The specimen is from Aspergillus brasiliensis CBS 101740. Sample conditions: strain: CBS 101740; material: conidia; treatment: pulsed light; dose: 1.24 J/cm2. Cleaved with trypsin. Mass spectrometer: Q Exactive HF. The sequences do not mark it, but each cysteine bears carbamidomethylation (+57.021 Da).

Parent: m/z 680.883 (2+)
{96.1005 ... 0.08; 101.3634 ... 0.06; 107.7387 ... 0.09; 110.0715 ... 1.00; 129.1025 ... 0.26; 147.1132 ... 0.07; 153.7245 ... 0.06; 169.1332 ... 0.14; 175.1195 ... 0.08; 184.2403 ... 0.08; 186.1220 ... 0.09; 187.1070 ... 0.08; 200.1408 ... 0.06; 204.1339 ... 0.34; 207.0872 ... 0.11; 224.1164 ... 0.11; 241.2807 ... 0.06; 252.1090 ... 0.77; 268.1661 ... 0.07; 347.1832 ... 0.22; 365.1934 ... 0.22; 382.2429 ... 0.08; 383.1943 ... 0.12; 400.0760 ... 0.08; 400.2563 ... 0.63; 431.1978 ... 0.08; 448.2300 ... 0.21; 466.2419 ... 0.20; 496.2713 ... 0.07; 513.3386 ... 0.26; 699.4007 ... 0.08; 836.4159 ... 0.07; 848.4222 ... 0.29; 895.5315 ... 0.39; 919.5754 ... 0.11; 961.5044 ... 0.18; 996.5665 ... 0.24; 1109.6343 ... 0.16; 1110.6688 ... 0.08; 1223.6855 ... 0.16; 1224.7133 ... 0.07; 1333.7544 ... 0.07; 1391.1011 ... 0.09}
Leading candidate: HNITPVADLPVGK
Match confidence: 0.99
Bond coverage: 9 of 12; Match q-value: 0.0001; From protein: Glucose-methanol-choline oxidoreductase N-terminal domain-containing protein (ASPBRDRAFT_134278, A0A1L9U9G4); Location: 295-307; Species: Aspergillus brasiliensis
Identified fragments:
{96.1005 ... 0.08 [none]; 101.3634 ... 0.06 [none]; 107.7387 ... 0.09 [none]; 110.0715 ... 1.00 [Imm-H]; 129.1025 ... 0.26 [y_1-H2O]; 147.1132 ... 0.07 [y_1]; 153.7245 ... 0.06 [none]; 169.1332 ... 0.14 [none]; 175.1195 ... 0.08 [none]; 184.2403 ... 0.08 [none]; 186.1220 ... 0.09 [y_2-H2O]; 187.1070 ... 0.08 [y_2-NH3]; 200.1408 ... 0.06 [none]; 204.1339 ... 0.34 [y_2]; 207.0872 ... 0.11 [none]; 224.1164 ... 0.11 [a_2]; 241.2807 ... 0.06 [none]; 252.1090 ... 0.77 [b_2]; 268.1661 ... 0.07 [internal-PVA]; 347.1832 ... 0.22 [b_3-H2O]; 365.1934 ... 0.22 [b_3]; 382.2429 ... 0.08 [y_4-H2O]; 383.1943 ... 0.12 [internal-PVAD]; 400.0760 ... 0.08 [none]; 400.2563 ... 0.63 [y_4]; 431.1978 ... 0.08 [none]; 448.2300 ... 0.21 [b_4-H2O]; 466.2419 ... 0.20 [b_4]; 496.2713 ... 0.07 [none]; 513.3386 ... 0.26 [y_5]; 699.4007 ... 0.08 [y_7]; 836.4159 ... 0.07 [none]; 848.4222 ... 0.29 [b_8]; 895.5315 ... 0.39 [y_9]; 919.5754 ... 0.11 [none]; 961.5044 ... 0.18 [b_9]; 996.5665 ... 0.24 [y_10]; 1109.6343 ... 0.16 [none]; 1110.6688 ... 0.08 [none]; 1223.6855 ... 0.16 [y_12]; 1224.7133 ... 0.07 [none]; 1333.7544 ... 0.07 [none]; 1391.1011 ... 0.09 [none]}